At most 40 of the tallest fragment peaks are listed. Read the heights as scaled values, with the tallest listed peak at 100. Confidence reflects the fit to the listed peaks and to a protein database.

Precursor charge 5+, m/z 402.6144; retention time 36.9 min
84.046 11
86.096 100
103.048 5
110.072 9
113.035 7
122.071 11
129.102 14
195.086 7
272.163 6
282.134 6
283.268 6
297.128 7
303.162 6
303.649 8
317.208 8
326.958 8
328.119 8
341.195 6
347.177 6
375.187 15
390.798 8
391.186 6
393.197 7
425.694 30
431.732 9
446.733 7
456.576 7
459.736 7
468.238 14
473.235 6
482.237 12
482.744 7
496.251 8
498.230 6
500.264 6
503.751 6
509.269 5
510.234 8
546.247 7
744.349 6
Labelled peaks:
  341.20 y3+ +HGK
  375.19 y7++
  431.73 y8++ +I
  425.69 b7++
  482.24 b8++ +L
  129.10 y1-H2O+
  473.24 b8-H2O++
  195.09 internal-GH
  84.05 imm(Q-NH3)
  86.10 imm(L/I)
  110.07 imm(H)
Proposed peptides: {"SDK[+43.0058]PHQNLAIIGHVDHGK": 0.15, "[+43.0058]-SDKPHQNLAIIGHVDHGK": 0.15}
These differ only in where the modification sits.
Precursor neutral mass: 2008.036 Da

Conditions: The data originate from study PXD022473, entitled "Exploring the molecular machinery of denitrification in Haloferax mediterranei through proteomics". Sample origin: Haloferax mediterranei ATCC 33500. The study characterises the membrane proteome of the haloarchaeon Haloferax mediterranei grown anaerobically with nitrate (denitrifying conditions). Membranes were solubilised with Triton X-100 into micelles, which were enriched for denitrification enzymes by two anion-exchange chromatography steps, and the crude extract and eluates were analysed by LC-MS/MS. The protease here was trypsin. The fragmentation method was CID.